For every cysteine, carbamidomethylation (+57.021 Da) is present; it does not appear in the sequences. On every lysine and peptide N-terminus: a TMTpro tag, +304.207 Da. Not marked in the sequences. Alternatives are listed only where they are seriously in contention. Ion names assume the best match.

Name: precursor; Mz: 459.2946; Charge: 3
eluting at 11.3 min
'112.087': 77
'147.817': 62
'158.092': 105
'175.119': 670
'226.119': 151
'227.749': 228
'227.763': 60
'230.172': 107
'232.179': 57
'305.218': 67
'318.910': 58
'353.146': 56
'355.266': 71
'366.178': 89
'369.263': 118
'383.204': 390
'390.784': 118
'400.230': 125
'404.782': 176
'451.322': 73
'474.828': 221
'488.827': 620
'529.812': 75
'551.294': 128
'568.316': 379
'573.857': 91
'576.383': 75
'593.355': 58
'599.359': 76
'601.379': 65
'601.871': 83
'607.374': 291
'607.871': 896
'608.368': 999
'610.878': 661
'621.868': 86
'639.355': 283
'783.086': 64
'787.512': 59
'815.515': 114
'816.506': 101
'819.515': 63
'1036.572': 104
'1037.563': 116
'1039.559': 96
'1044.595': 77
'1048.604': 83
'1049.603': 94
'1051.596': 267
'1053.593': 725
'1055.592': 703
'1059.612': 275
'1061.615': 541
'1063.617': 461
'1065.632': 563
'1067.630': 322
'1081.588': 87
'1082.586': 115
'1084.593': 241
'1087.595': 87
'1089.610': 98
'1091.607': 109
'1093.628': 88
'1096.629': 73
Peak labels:
y1 +R	175.12
y3 +PQ	400.23
y5 +PA	568.32
y6 +A	639.36
b1(2+) +K	369.26
b2(2+) +A	404.78
b4(2+) +PA	488.83
b6(2+) +PQ	601.38
y1-NH3	158.09
y3-NH3	383.20
y5-NH3	551.29
imm. R-NH3	112.09
Leading candidate: KAPAPQR [0.85]
Chemical formula: C49[13C]14H108N14[15N]4O15
Theoretical neutral mass: 1374.8593 Da
Error: +2.0 ppm
Bonds covered: 4 of 6
Protein match: DNA repair protein complementing XP-C cells (XPC, Q01831)
Residues: 469-475
Observed mass: 1374.862 Da

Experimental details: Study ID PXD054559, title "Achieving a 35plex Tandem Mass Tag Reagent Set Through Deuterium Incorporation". Source organism: Homo sapiens. Proteins were proteolysed with trypsin. Dissociation method: HCD.